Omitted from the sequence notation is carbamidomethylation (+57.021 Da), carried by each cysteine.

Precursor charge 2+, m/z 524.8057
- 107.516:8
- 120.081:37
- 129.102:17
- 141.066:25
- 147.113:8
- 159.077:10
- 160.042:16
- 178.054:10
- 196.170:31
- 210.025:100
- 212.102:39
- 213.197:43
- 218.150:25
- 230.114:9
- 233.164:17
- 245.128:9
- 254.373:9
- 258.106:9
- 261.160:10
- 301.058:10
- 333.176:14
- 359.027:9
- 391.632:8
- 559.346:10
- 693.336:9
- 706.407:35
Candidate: GTALFILDAK
Est. probability: 99%
Other contenders: none in contention
Chemical formula: C49H81N11O14
Calculated monoisotopic mass: 1047.5964 Da
Precursor mass error: +0.4 ppm
Bond coverage: 7 of 9
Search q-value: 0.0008
Observed mass: 1047.597 Da
Peak labels: 212.102 = b3-H2O | 120.081 = immonium F | 706.407 = y6 | 218.150 = y2 | 141.066 = b2-H2O | 233.164 = int(LF-CO) | 129.102 = y1-H2O | 333.176 = y3 | 261.160 = int(LF) | 159.077 = b2 | 559.346 = y5 | 230.114 = b3 | 147.113 = y1

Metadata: The digest was prepared with trypsin. The data come from Orbitrap Fusion. Fragment m/z values are singly charged equivalents where a charge could be assigned, and as recorded otherwise.